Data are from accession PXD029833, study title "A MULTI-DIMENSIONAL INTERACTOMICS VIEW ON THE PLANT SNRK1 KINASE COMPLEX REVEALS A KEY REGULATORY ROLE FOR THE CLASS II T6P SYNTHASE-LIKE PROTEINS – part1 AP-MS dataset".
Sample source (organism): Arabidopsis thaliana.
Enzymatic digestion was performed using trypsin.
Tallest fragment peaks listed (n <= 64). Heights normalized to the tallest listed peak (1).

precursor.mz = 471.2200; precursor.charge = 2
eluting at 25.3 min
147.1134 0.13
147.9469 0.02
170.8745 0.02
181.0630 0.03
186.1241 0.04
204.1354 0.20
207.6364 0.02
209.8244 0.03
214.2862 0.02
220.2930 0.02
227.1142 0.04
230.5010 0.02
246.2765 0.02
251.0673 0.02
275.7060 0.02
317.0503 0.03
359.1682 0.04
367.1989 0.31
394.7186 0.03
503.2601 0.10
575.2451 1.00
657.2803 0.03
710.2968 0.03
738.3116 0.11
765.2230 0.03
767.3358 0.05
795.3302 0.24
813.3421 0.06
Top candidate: SRDTDYGK (confidence 95%)
PTMs: none; Monoisotopic mass: 940.4250 Da; Mass error: +0.4 ppm; Order taken from the database: S1-D3, T4-D5
Explained peaks:
147.1134 0.13 "y1"
147.9469 0.02 "?"
170.8745 0.02 "?"
181.0630 0.03 "?"
186.1241 0.04 "y2-H2O"
204.1354 0.20 "y2"
207.6364 0.02 "?"
209.8244 0.03 "?"
214.2862 0.02 "?"
220.2930 0.02 "?"
227.1142 0.04 "b2-NH3"
230.5010 0.02 "?"
246.2765 0.02 "?"
251.0673 0.02 "?"
275.7060 0.02 "?"
317.0503 0.03 "?"
359.1682 0.04 "b3"
367.1989 0.31 "y3"
394.7186 0.03 "?"
503.2601 0.10 "?"
575.2451 1.00 "b5"
657.2803 0.03 "?"
710.2968 0.03 "?"
738.3116 0.11 "b6"
765.2230 0.03 "?"
767.3358 0.05 "a7"
795.3302 0.24 "b7"
813.3421 0.06 "?"